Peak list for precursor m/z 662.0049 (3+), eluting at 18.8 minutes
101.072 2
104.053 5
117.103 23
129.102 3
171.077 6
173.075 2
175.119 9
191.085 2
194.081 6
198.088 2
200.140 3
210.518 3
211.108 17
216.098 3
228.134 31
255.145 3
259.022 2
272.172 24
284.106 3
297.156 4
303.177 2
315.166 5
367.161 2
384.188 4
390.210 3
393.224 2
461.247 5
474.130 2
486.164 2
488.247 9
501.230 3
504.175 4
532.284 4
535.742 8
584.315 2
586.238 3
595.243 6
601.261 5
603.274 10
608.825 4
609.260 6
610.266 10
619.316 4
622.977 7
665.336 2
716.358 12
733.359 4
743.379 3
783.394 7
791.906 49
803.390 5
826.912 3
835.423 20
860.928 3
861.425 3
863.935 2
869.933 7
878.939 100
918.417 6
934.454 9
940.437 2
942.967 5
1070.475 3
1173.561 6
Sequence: VQSSPGVRPAGSGANSAASGAR (confident, 99%)
Modified residues: none
Theoretical neutral mass: 1982.9882 Da
Explained intensity: 62%
Bond coverage: 16 of 21
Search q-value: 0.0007
Residues the ladder does not order: G6-V7, P9-S12, G13-A14
Ion assignments:
175.119  y1
303.177  y3
390.210  y4
461.247  y5
532.284  y6
619.316  y7
733.359  y8
861.425  y10
1173.561  y14
665.336  y15^2
743.379  y17^2
791.906  y18^2
835.423  y19^2
878.939  y20^2
942.967  y21^2
228.134  b2
315.166  b3
869.933  b20^2
783.394  y18-NH3^2
826.912  y19-NH3^2
934.454  y21-NH3^2
211.108  b2-NH3
297.156  b3-H2O
384.188  b4-H2O
860.928  b20-H2O^2
200.140  a2
198.088  int. QS-H2O
216.098  int. QS
101.072  imm Q

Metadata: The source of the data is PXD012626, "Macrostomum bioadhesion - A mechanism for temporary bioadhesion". The sample analysed here came from Macrostomum lignano. Sample conditions: strain: DV1. The digest was prepared with trypsin. MS2 spectra: HCD, acquired on Q Exactive.